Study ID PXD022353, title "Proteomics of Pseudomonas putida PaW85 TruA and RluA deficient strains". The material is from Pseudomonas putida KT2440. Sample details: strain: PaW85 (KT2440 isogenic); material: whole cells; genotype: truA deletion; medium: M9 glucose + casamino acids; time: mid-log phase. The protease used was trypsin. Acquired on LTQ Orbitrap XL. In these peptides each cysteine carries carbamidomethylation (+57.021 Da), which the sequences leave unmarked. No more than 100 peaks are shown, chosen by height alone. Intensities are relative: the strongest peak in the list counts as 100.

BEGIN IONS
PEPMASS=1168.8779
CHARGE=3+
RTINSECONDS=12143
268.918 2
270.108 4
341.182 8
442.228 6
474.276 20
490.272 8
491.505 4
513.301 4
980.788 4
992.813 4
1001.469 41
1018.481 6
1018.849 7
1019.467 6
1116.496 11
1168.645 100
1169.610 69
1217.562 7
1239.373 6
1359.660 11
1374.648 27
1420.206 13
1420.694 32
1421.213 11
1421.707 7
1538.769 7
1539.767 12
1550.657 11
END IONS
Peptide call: VINDVSEM(ox)DKVQPGDVLVSDMTDPDWEPVMK
Certainty: 60%
Precursor neutral mass: 3503.612 Da
Peak labels: int(PGD) at 270.108, b4 at 442.228, y4 at 474.276, y8 at 1001.469, y9 at 1116.496, y10 at 1217.562, b12 at 1374.648, y13 at 1550.657